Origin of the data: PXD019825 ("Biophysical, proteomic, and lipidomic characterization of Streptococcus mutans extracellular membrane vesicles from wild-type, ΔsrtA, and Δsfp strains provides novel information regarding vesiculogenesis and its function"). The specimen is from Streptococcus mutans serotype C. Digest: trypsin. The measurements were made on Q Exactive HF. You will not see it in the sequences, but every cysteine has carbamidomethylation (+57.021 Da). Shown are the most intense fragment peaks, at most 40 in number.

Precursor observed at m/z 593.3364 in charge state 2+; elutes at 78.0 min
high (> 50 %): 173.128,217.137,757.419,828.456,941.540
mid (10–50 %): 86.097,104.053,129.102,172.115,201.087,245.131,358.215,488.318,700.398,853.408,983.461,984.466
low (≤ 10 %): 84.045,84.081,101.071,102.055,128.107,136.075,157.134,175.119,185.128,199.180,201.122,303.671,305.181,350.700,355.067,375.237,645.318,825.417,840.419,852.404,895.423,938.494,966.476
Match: MILAGPDILSR
Probability: 99%
Modifications: none
Elemental formula: C52H92N14O15S
Calculated monoisotopic mass: 1184.6587 Da
Matched intensity: 73%
Bond coverage: 7 of 10
Precursor neutral mass: 1184.658 Da
Residues the ladder does not order: M1-I2, P6-D7, L9-S10
Marked peaks: imm L/I 86.097, imm M 104.053, internal LA-CO 157.134, internal LS-CO 173.128, y1 175.119, internal LA 185.128, internal LS 201.122, a2 217.137, b2 245.131, y6(2+) 350.700, b3 358.215, y3 375.237, y4 488.318, y6 700.398, y7 757.419, y8 828.456, y9 941.540